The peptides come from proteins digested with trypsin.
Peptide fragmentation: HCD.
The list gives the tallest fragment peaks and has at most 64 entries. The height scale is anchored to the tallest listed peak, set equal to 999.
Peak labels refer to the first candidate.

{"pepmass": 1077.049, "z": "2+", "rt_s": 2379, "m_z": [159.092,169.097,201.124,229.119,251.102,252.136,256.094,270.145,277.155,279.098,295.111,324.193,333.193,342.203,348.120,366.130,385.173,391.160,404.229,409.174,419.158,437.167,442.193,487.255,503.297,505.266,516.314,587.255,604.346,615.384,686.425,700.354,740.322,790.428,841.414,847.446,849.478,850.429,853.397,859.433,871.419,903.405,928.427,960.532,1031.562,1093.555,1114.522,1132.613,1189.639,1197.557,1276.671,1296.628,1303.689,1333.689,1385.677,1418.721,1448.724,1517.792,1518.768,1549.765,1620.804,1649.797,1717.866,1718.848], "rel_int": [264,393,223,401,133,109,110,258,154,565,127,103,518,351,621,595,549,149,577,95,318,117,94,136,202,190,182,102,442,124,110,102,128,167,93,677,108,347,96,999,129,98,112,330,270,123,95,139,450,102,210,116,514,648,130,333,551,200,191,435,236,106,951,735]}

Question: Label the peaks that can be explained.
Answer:
y4: 516.314
y5: 615.384
y6: 686.425
y7: 849.478
y9: 1093.555
y11: 1303.689
y12: 1418.721
y13: 1517.792
b2: 229.119
b3: 342.203
b4: 505.266
b3-H2O: 324.193
b4-H2O: 487.255
a2: 201.124

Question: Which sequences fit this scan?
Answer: EVIYMVDPIDEYAVQQLK, very high, 99%

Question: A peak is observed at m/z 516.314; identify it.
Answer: The signal at m/z 516.314 is annotated y4: the last 4 residues (QQLK), charge 1+.

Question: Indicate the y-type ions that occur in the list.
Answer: y4, y5, y6, y7, y9, y11, y12 and y13.

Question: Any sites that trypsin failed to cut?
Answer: None.